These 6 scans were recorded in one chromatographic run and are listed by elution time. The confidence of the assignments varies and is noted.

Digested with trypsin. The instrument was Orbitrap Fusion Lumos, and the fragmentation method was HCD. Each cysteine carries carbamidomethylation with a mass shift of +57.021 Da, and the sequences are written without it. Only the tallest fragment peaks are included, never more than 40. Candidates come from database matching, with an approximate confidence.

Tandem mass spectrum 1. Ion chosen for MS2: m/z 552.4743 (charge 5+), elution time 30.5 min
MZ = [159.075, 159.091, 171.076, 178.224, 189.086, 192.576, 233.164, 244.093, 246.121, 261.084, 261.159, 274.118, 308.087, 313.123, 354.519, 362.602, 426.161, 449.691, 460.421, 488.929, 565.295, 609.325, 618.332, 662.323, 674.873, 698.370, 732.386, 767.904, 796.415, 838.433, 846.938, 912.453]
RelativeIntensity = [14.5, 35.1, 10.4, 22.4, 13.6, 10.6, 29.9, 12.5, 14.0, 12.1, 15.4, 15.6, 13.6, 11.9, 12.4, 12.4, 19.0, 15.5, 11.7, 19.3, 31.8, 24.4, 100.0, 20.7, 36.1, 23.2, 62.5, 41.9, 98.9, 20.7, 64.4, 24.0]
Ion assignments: no assignments
Best candidate: no confident match

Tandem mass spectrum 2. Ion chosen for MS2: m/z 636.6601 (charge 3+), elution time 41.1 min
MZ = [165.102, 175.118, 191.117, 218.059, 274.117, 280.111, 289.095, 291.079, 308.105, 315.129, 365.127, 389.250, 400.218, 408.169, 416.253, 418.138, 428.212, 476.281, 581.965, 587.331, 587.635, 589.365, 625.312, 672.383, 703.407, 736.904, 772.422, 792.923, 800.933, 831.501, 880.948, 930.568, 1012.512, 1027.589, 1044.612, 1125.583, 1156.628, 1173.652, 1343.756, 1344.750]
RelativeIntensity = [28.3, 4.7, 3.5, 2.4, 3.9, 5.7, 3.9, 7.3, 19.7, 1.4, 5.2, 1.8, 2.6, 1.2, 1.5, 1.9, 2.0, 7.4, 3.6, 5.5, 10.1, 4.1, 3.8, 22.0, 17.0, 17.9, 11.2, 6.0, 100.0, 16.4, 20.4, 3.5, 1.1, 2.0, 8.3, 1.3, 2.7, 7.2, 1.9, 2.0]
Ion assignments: no assignments
Best candidate: no confident match

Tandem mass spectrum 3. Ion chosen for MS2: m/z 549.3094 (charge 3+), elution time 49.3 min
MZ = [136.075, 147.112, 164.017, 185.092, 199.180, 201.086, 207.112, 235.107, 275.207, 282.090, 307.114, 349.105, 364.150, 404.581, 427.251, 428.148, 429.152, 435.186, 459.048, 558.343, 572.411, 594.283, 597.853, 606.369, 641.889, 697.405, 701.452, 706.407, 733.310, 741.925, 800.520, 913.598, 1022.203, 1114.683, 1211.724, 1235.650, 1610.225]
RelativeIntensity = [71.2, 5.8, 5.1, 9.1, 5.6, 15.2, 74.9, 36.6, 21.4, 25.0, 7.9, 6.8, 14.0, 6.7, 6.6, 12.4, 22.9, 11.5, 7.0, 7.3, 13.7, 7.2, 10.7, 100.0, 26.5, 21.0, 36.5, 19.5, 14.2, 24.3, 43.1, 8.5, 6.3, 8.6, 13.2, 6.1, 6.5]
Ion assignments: 147.11 -> y1 +K, 572.41 -> y5, 701.45 -> y6 +E, 800.52 -> y7 +V, 913.60 -> y8 +I, 1114.68 -> y10 +SN, 1211.72 -> y11 +P, 606.37 -> y11²⁺, 641.89 -> y12²⁺ +A, 706.41 -> y13²⁺ +E, 741.93 -> y14²⁺ +A, 235.11 -> b2 +YA, 364.15 -> b3 +E, 435.19 -> b4 +A, 733.31 -> b7 +PSN, 597.85 -> y11-NH3²⁺, 697.41 -> y13-H2O²⁺, 207.11 -> a2, 185.09 -> internal-PS, 201.09 -> internal-AE, 136.08 -> immonium Y
Best candidate: YAEAPSNIVEALVK(me)K
Estimated confidence: very weak, 15%
Close rivals: YAEAPSNIVE(me)ALVKK (very weak, 15%)

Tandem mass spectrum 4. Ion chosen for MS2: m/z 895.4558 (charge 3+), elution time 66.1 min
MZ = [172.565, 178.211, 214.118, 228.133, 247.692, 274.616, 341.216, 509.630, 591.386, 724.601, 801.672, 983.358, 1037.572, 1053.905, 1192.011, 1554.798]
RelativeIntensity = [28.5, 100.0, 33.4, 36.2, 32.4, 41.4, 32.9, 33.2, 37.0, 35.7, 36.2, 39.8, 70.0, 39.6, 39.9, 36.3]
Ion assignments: no assignments
Best candidate: not identified

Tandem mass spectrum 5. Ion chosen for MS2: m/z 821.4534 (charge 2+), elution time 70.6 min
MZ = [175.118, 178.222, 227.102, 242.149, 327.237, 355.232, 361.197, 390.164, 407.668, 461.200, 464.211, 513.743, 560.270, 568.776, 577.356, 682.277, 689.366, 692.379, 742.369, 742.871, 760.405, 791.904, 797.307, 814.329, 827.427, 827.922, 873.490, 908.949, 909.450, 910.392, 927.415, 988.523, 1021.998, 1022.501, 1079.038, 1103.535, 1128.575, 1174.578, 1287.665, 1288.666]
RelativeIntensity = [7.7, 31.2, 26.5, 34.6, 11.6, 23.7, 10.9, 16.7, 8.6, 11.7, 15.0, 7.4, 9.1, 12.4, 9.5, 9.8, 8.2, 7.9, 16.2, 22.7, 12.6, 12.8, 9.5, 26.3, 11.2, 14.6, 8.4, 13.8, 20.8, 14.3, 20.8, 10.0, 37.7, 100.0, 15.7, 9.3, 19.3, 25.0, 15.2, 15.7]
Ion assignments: no assignments
Best candidate: unknown

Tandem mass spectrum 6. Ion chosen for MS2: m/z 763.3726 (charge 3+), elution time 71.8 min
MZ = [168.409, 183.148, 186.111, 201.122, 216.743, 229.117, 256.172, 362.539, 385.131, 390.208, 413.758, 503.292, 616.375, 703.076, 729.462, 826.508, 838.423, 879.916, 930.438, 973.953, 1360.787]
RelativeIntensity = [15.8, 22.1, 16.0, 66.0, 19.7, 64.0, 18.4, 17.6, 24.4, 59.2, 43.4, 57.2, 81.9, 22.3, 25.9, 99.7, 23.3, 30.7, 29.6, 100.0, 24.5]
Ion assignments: 390.21 -> y4, 503.29 -> y5 +I, 616.38 -> y6 +I, 729.46 -> y7 +I, 826.51 -> y8 +P, 413.76 -> y8²⁺, 879.92 -> y16²⁺, 930.44 -> y17²⁺ +T, 973.95 -> y18²⁺ +S, 229.12 -> b2 +DL, 201.12 -> a2, 385.13 -> internal-PGDD
Best candidate: DLLSTYDFPGDDTPIIIGSAR, carrying a sodium ion in place of a proton (+21.982 Da) at an undetermined site
Estimated confidence: weak, 40%